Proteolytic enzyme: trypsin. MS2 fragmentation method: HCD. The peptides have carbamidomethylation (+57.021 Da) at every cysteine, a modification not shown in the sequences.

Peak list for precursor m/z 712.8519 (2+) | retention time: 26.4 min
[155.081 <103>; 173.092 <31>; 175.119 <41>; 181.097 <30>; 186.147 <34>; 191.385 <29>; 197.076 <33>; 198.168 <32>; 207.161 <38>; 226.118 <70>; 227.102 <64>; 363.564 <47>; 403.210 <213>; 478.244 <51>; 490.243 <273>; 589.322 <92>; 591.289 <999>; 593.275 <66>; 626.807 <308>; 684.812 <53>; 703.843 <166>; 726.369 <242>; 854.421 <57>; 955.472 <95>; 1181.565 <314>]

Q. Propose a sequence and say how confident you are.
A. ATAPQ(+0.98)TQHVSPMR, probability 99%

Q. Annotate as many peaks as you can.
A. 175.119 = y1, 403.210 = y3, 490.243 = y4, 589.322 = y5, 726.369 = y6, 854.421 = y7, 955.472 = y8, 478.244 = y8^2, 1181.565 = y10, 591.289 = y10^2, 626.807 = y11^2, 173.092 = b2, 155.081 = b2-18, 226.118 = b3-18, 703.843 = p-18^2, 227.102 = int(PQ(+0.98))

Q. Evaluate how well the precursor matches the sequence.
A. Error +1.0 ppm vs. calculated m/z 712.8512.